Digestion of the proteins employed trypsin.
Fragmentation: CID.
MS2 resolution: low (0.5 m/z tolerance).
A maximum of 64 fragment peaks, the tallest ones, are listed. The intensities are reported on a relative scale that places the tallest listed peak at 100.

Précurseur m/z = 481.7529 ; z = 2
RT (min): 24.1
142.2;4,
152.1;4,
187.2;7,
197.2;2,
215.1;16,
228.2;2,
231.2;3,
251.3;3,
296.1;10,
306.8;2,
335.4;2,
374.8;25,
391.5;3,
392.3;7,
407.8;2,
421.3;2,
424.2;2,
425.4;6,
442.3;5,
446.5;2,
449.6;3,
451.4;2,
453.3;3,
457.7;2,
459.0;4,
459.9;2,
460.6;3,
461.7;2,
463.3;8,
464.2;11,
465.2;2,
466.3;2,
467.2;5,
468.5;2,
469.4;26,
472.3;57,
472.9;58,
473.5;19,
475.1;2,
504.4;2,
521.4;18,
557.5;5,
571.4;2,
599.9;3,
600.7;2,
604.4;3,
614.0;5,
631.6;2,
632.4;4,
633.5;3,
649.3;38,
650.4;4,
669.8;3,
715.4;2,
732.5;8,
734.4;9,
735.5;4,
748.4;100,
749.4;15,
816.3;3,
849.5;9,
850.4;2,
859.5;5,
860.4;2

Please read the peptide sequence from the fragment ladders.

The 2+ precursor ion, m/z 481.7529, has neutral mass 961.491 Da.

Series: y; read from: C-terminus; start: water plus a proton (19.018):
y? 335.4: +316.4 = a gap that this step does not resolve
y? 392.3: +56.9 = G
y? 521.4: +129.1 = E
y? 649.3: +127.9 = K/Q
y? 748.4: +99.1 = V
y? 849.5: +101.1 = T
What is left from the last y ion to MH+: 113.0 = L/I

b ions in order from the N-terminus, measured from a proton (1.007):
b2 215.1: +214.1 = a gap (could be D + V, or L/I + T, in either order)
b4 442.3: +227.2 = a gap (could be A + R, or K/Q + V, or L/I + N, in either order)
b5 571.4: +129.1 = E

Putting the steps together: LTV(K/Q)EG[gap 316.4]. This is not a full sequence. I and L are not distinguished.

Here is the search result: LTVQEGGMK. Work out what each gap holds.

GMK weighs 316.157, for the gap of 316.4.
The peptide's calculated mass is 961.490 Da.

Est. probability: 99%
Fragment annotation:
  335.4 y3
  392.3 y4
  521.4 y5
  649.3 y6
  748.4 y7
  374.8 y7++
  849.5 y8
  215.1 b2
  442.3 b4
  571.4 b5
  197.2 b2-H2O
  187.2 a2
  472.9 precursor-H2O++
  650.4 y6 13C
  749.4 y7 13C
  850.4 y8 13C